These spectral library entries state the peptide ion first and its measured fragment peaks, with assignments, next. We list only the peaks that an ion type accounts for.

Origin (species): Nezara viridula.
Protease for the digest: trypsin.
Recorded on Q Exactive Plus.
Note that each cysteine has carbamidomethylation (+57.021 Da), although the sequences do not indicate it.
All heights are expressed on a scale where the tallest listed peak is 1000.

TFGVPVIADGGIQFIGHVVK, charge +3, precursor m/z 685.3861
147.113 , 31 (y1)
169.133 , 363 (internal VP-CO)
177.103 , 29 (internal FG-CO)
197.128 , 505 (internal VP)
205.098 , 22 (internal FG)
213.160 , 16 (internal VI)
221.128 , 924 (a2)
246.181 , 53 (y2)
249.123 , 591 (b2)
254.148 , 17 (internal GVP)
288.134 , 58 (b3-H2O)
294.155 , 21 (internal GHV)
300.155 , 26 (internal IAD)
301.115 , 17 (internal ADGG)
304.167 , 20 (internal FGV)
306.144 , 1000 (b3)
310.213 , 193 (internal PVI)
345.249 , 52 (y3)
377.218 , 295 (a4)
381.249 , 86 (internal PVIA)
387.206 , 22 (b4-H2O)
405.212 , 121 (b4)
482.309 , 60 (y4)
496.276 , 170 (internal PVIAD)
539.332 , 244 (y5)
652.414 , 111 (y6)
670.870 , 57 (y13++)
727.414 , 147 (y14++)
799.485 , 110 (y7)
816.464 , 24 (y16-H2O++)
825.472 , 449 (y16++)
910.511 , 79 (y8-NH3)
927.535 , 157 (y8)
1040.623 , 27 (y9)
1097.641 , 62 (y10)
1154.672 , 184 (y11)
1269.691 , 236 (y12)
1340.732 , 322 (y13)
1453.813 , 124 (y14)
1454.821 , 164 (y14 M+1)
1552.897 , 20 (y15)
Assignment confidence: near certain

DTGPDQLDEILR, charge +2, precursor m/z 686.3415
127.087 , 141 (internal GP-CO)
155.081 , 150 (internal GP)
175.119 , 356 (y1)
185.092 , 93 (internal PD-CO)
189.087 , 233 (a2)
199.071 , 198 (b2-H2O)
213.087 , 201 (internal PD)
217.081 , 118 (b2)
244.092 , 34 (internal DQ)
256.092 , 197 (b3-H2O)
270.108 , 238 (internal GPD)
288.203 , 313 (y2)
341.145 , 123 (internal PDQ)
398.166 , 140 (internal GPDQ)
401.284 , 163 (y3)
468.171 , 69 (b5-H2O)
512.319 , 33 (y4-H2O)
530.330 , 319 (y4)
541.280 , 190 (y9-NH3++)
549.793 , 805 (y9++)
569.790 , 100 (y10-NH3++)
578.303 , 555 (y10++)
645.356 , 1000 (y5)
677.340 , 110 (p-H2O++)
758.440 , 838 (y6)
869.474 , 177 (y7-NH3)
886.500 , 395 (y7)
984.499 , 84 (y8-NH3)
1001.525 , 389 (y8)
1098.579 , 292 (y9)
1155.601 , 333 (y10)
Assignment confidence: near certain

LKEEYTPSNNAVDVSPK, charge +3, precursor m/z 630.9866
136.075 , 174 (imm Y)
147.113 , 214 (y1)
244.165 , 635 (y2)
331.196 , 246 (y3)
413.176 , 141 (internal PSNN)
430.265 , 385 (y4)
545.292 , 567 (y5)
564.291 , 374 (y11++)
644.362 , 1000 (y6)
715.396 , 215 (y7)
764.376 , 447 (b6)
Assignment confidence: near certain

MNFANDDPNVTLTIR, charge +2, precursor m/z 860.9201
120.081 , 102 (imm F)
175.119 , 125 (y1)
191.118 , 22 (internal FA-CO)
218.096 , 21 (a2)
219.113 , 54 (internal FA)
229.064 , 73 (b2-NH3)
234.124 , 50 (internal NF-CO)
246.090 , 526 (b2)
262.119 , 50 (internal NF)
288.203 , 60 (y2)
333.155 , 82 (internal NFA)
365.165 , 15 (a3)
376.130 , 64 (b3-NH3)
389.250 , 136 (y3)
393.159 , 271 (b3)
447.170 , 19 (b4-NH3)
448.182 , 40 (internal FAND)
457.279 , 20 (y8++)
464.196 , 51 (b4)
502.333 , 91 (y4)
603.381 , 294 (y5)
676.240 , 15 (b6-NH3)
702.454 , 47 (y6)
808.297 , 20 (b7)
816.499 , 22 (y7)
913.545 , 1000 (y8)
1028.578 , 221 (y9)
1143.600 , 158 (y10)
1240.625 , 48 (y11-NH3)
1257.644 , 308 (y11)
1328.680 , 221 (y12)
1475.749 , 80 (y13)
Assignment confidence: near certain

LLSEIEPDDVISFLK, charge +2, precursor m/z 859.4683
120.081 , 71 (imm F)
199.180 , 495 (a2)
217.081 , 300 (internal SE)
227.175 , 356 (b2)
243.132 , 73 (internal EI)
314.208 , 66 (b3)
330.164 , 258 (internal LSE)
425.238 , 258 (b4-H2O)
427.182 , 66 (internal PDDV)
443.248 , 312 (b4)
494.296 , 248 (y4)
540.261 , 64 (internal PDDVI)
607.371 , 67 (y5)
706.439 , 70 (y6)
1033.550 , 1000 (y9)
1162.603 , 524 (y10)
1275.676 , 237 (y11)
1491.771 , 312 (y13)
Assignment confidence: near certain